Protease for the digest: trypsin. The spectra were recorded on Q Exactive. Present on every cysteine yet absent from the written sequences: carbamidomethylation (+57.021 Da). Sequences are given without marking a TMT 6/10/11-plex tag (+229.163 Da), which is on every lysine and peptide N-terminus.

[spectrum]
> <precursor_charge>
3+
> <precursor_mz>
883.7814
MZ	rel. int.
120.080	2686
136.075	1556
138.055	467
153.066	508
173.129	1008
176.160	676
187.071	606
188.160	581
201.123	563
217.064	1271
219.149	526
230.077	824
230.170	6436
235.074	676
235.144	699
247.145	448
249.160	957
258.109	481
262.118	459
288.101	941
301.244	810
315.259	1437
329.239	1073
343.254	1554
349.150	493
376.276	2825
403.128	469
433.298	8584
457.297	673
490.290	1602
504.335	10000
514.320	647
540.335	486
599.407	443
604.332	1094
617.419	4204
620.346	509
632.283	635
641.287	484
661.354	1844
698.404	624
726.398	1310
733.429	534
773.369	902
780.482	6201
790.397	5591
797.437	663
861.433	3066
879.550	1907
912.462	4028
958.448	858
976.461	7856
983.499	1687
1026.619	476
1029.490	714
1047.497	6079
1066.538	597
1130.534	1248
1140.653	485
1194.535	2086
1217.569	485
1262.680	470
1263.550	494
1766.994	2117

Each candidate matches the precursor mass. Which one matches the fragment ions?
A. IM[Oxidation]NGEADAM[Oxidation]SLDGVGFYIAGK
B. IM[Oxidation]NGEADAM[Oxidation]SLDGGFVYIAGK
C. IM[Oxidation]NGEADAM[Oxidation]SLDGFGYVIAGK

Choice B, IM[Oxidation]NGEADAM[Oxidation]SLDGGFVYIAGK.

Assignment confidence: 99%
Assignments: [(504.34, "y3"), (433.30, "y2"), (976.46, "b7"), (230.17, "intact tag"), (780.48, "y5"), (1047.50, "b8"), (790.40, "b5"), (617.42, "y4"), (912.46, "b7-64"), (861.43, "b6"), (376.28, "y1"), (120.08, "imm. F"), (1194.54, "b9"), (879.55, "y6"), (661.35, "b4"), (983.50, "b8-64"), (490.29, "b2"), (136.08, "imm. Y"), (343.25, "b1"), (315.26, "a1"), (726.40, "b5-64"), (217.06, "int M[Oxidation]S-18"), (1130.53, "b9-64"), (604.33, "b3"), (173.13, "int SL-28"), (773.37, "b5-17"), (958.45, "b7-18"), (230.08, "int DGG"), (1029.49, "b8-18"), (235.07, "int M[Oxidation]S"), (797.44, "b6-64"), (187.07, "int GE"), (201.12, "int SL"), (219.15, "int FV-28"), (1263.55, "b10-18"), (540.34, "b3-64"), (1140.65, "y9"), (1217.57, "b10-64"), (258.11, "int GEA"), (1026.62, "y7"), (262.12, "int GGF"), (247.15, "int FV"), (599.41, "y4-18")]